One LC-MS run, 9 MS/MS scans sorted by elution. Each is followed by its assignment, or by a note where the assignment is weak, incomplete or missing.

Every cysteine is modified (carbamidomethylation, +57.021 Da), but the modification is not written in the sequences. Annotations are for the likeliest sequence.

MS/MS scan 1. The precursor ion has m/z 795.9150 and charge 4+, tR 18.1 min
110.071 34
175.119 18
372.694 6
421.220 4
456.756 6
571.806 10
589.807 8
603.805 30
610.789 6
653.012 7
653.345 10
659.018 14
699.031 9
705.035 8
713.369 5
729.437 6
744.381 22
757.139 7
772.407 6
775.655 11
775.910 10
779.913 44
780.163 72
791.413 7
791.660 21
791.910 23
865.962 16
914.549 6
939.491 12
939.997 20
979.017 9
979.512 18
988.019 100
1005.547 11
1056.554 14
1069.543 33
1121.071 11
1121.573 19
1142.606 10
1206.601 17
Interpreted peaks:
mz,ion
175.119,y1
729.437,y6
914.549,y8
865.962,y16++
939.491,y17++
988.019,y18++
659.018,y18+++
1056.554,y19++
1121.071,y20++
744.381,b7
372.694,b7++
421.220,b8++
1069.543,b10
1206.601,b11
603.805,b11++
979.017,y18-H2O++
979.512,y18-NH3++
1005.547,b10-CH4SO
1142.606,b11-CH4SO
779.913,prec-CH4SO++++
791.413,prec-H2O++++
791.660,prec-NH3++++
110.071,H immonium
780.163,prec-CH4SO++++ iso1
791.910,prec-NH3++++ iso1
939.997,y17++ iso1
1121.573,y20++ iso1
Interpretation: VRGVAM(+15.99)NPVEHPFGGGNH(+15.99)QHIGKPSTIRR - 20%; VRGVAM(+15.99)NPVEHPFGGGNHQH(+15.99)IGKPSTIRR - 20%
The doubt is over which residue is modified.
Measured neutral mass: 3179.631 Da

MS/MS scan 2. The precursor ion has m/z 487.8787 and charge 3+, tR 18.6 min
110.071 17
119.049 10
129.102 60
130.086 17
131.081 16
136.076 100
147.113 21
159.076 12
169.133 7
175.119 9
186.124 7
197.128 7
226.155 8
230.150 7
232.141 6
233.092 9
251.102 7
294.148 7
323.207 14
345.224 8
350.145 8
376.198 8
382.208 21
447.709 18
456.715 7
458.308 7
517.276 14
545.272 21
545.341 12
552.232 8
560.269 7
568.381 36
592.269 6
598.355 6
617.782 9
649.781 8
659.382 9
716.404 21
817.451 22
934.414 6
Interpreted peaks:
mz,ion
147.113,y1
294.148,y2
552.232,y4
592.269,y9++
649.781,y10++
129.102,y1-H2O
130.086,y1-NH3
230.150,y2-CH4SO
934.414,y7-CH4SO
560.269,y9-CH4SO++
617.782,y10-CH4SO++
251.102,a2
136.076,Y immonium
Interpretation: YDGKW(+31.99)EVEEM(+15.99)K - 70%
Measured neutral mass: 1460.614 Da

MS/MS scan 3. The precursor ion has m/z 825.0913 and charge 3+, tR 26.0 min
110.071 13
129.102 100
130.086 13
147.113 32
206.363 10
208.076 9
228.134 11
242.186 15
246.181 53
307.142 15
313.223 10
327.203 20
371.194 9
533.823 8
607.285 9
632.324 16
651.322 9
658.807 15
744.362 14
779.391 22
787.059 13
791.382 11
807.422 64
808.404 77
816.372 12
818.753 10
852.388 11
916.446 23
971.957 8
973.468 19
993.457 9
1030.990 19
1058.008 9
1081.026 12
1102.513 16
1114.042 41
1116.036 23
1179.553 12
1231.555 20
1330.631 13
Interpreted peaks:
mz,ion
147.113,y1
246.181,y2
632.324,y6
779.391,y7
916.446,y8
973.468,y9
1102.513,y10
1231.555,y11
1330.631,y12
852.388,y16++
1030.990,y19++
1116.036,y21++
744.362,y21+++
787.059,y22+++
242.186,b2
313.223,b3
1114.042,b21++
129.102,y1-H2O
130.086,y1-NH3
607.285,y11-H2O++
971.957,y18-NH3++
818.753,prec-H2O+++
110.071,H immonium
Interpretation: IKAVTQKGNAMVEEGHFAAEDVK isolated at M+1 - 99%
Theoretical neutral mass: 2471.2479 Da
Measured neutral mass: 2472.252 Da (M+1 peak)
Order not fixed by the main ion series: T5-K7, G8-M11, A18-D21

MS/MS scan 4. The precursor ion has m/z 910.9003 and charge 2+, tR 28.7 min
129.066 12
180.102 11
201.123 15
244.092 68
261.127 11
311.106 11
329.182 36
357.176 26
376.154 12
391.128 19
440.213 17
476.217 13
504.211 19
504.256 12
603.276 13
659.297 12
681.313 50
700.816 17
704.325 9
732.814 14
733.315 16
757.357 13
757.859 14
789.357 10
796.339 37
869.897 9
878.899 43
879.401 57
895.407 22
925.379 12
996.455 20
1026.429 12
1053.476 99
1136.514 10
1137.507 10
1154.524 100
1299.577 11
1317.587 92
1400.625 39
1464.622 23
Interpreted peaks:
mz,ion
681.313,y4
796.339,y5
895.407,y6
996.455,y7
1053.476,y8
1154.524,y9
1317.587,y10
659.297,y10++
1464.622,y11
732.814,y11++
789.357,y12++
129.066,b2
244.092,b3
357.176,b4
504.211,b5
504.256,y3-NH3
1136.514,y9-H2O
1137.507,y9-NH3
1299.577,y10-H2O
1400.625,y11-CH4SO
700.816,y11-CH4SO++
757.357,y12-CH4SO++
440.213,b5-CH4SO
603.276,b6-CH4SO
704.325,b7-CH4SO
329.182,a4
476.217,a5
878.899,prec-CH4SO++
201.123,internal TV
261.127,internal IM(+15.99)
311.106,internal M(+15.99)Y
376.154,internal DIM(+15.99)
733.315,y11++ iso1
757.859,y12-CH4SO++ iso1
879.401,prec-CH4SO++ iso1
Interpretation: GADIM(+15.99)YTGTVDCW(+31.99)RK - 90%
Theoretical neutral mass: 1819.7869 Da
Measured neutral mass: 1819.786 Da
Order not fixed by the main ion series: G1-A2, C12-K15

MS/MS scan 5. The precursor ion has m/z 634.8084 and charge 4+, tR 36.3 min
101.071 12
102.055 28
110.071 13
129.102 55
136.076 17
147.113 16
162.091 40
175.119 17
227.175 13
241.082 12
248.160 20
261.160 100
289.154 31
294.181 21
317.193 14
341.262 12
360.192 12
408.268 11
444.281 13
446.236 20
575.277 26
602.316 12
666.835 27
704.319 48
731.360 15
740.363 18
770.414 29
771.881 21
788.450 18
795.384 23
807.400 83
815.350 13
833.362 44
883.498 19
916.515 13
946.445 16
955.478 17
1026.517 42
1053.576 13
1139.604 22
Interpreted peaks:
mz,ion
175.119,y1
317.193,y3
446.236,y4
575.277,y5
704.319,y6
833.362,y7
946.445,y8
129.102,b2++
602.316,b10++
666.835,b11++
731.360,b12++
795.384,b13++
815.350,y7-H2O
101.071,Q immonium
102.055,E immonium
Interpretation: KKMAQQM(+15.99)LDLEEQLEEEEAAR isolated at M+1 - 60%; KKM(+15.99)AQQMLDLEEQLEEEEAAR isolated at M+1 - 40%
The doubt is over which residue is modified.
Measured neutral mass: 2535.204 Da (M+1 peak)

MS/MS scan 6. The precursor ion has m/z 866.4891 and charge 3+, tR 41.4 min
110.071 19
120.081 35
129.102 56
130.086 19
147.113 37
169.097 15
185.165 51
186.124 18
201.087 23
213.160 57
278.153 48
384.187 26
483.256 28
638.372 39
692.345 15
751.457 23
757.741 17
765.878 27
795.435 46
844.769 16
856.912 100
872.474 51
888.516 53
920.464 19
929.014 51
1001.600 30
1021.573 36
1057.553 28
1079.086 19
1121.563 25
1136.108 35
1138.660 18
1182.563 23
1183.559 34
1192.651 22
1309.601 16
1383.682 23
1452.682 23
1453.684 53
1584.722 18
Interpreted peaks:
mz,ion
638.372,y6
751.457,y7
888.516,y8
1001.600,y9
1138.660,y10
872.474,y16++
929.014,y17++
1021.573,y19++
1079.086,y20++
1136.108,y21++
757.741,y21+++
1192.651,y22++
795.435,y22+++
213.160,b2
185.165,a2
110.071,H immonium
Interpretation: LVINDGKLGAQSVYHLHIHVLGGR isolated at M+1 - 90%
Theoretical neutral mass: 2595.4398 Da
Measured neutral mass: 2596.445 Da (M+1 peak)
Order not fixed by the main ion series: L1-V2, G6-K7, G9-Y14, H19-R24

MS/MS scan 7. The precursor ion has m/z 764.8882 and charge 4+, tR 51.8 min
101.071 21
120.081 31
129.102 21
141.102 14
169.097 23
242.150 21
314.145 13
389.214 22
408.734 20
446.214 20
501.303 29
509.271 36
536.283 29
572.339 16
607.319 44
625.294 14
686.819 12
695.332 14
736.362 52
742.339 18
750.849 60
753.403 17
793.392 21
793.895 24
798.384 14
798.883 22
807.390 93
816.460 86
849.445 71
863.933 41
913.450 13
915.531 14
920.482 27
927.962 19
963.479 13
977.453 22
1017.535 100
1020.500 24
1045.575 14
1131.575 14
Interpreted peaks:
mz,ion
389.214,y4
536.283,y5
607.319,y6
736.362,y7
849.445,y8
920.482,y9
1017.535,y10
509.271,y10++
1131.575,y11
686.819,b13++
750.849,b14++
807.390,b15++
863.933,b16++
927.962,b17++
963.479,b18++
1020.500,b19++
129.102,y1-H2O
742.339,b14-NH3++
798.384,b15-H2O++
798.883,b15-NH3++
141.102,internal PA-CO
169.097,internal PA
242.150,internal QI
314.145,internal QAN
101.071,Q immonium
120.081,F immonium
Interpretation: KDNAN(+0.98)ANKGTLEDQIIQANPALEAFGNAK - 25%; KDN(+0.98)ANANKGTLEDQIIQANPALEAFGNAK - 25%; KDNANAN(+0.98)KGTLEDQIIQANPALEAFGNAK - 25%
The doubt is over which residue is modified.
Measured neutral mass: 3055.524 Da

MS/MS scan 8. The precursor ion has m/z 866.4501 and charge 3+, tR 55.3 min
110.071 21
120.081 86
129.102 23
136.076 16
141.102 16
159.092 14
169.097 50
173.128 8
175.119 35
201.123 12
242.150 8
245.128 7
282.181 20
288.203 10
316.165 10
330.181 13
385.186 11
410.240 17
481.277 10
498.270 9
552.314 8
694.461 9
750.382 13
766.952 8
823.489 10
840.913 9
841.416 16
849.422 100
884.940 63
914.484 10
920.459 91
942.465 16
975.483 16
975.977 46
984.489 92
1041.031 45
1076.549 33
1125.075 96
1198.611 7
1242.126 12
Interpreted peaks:
mz,ion
175.119,y1
849.422,y14++
884.940,y15++
920.459,y16++
984.489,y17++
1041.031,y18++
1076.549,y19++
1125.075,y20++
750.382,y20+++
1198.611,y21++
1242.126,y22++
201.123,b2
914.484,y7-NH3
840.913,y14-NH3++
975.483,y17-H2O++
975.977,y17-NH3++
330.181,b3-H2O
498.270,b5-H2O
173.128,a2
141.102,internal PA-CO
169.097,internal PA
242.150,internal IQ
245.128,internal FP
282.181,internal PAI
316.165,internal FPA
410.240,internal PAIQ
481.277,internal PAIQA
552.314,internal PAIQAA
120.081,F immonium
841.416,y14-NH3++ iso1
Interpretation: ISFPAIQAAPSFSNSFPQIFRDR isolated at M+1 - 90%
Theoretical neutral mass: 2595.3234 Da
Measured neutral mass: 2596.328 Da (M+1 peak)
Order not fixed by the main ion series: P10-D22

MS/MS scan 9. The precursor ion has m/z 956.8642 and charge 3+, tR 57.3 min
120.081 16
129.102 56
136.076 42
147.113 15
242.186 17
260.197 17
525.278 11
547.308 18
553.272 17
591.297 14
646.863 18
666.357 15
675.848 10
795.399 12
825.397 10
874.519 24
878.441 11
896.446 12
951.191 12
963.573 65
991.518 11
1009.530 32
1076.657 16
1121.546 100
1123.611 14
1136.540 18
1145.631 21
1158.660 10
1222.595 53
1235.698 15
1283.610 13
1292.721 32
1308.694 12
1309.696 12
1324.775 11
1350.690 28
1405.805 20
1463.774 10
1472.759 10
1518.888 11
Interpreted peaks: no ion series assigned
Interpretation: none found
Measured neutral mass: 2867.571 Da

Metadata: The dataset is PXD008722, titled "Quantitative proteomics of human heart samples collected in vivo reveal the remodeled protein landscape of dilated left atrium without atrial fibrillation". The sample was taken from Homo sapiens. Conditions of this sample: material: right atrium biopsy; clinical group: mitral valve regurgitation; fraction: 6. Proteins were proteolysed with trypsin. Run on Q Exactive, fragmented with HCD.